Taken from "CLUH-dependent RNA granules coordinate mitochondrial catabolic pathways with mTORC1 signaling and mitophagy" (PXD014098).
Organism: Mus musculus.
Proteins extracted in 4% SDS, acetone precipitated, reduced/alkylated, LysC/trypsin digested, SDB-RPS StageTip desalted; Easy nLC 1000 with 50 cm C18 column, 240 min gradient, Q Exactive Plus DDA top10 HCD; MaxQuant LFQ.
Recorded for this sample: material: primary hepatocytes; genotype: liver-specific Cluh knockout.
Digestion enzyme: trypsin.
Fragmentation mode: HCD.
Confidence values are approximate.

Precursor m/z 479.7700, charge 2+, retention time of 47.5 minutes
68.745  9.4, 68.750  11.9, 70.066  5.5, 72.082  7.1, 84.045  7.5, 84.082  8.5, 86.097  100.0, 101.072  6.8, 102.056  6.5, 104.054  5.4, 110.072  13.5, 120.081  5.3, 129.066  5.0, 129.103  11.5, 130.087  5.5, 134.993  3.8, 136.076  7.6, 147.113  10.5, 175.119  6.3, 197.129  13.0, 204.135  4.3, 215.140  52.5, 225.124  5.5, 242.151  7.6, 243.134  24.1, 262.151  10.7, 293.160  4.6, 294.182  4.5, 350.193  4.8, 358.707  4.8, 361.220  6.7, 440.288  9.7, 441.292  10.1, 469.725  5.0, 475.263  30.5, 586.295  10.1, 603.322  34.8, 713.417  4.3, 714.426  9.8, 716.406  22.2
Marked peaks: y1 175.119, y2 262.151, y3 361.220, y4 475.263, y5 603.322, y6 716.406, y6(2+) 358.707, b2 243.134, y5-NH3 586.295, y5-H2O(2+) 293.160, y6-NH3(2+) 350.193, b2-H2O 225.124, a1 102.056, a2 215.140, IQ internal 242.151, immonium V 72.082, immonium E-H2O 84.045, immonium L/I 86.097, immonium Q 101.072
Possible sequences:
1) EIIQNVSR (prob. 0.99)
Modified residues: none
Calculated mass: 957.5243 Da
Share of listed intensity explained: 68%
Bond coverage: 6 of 7
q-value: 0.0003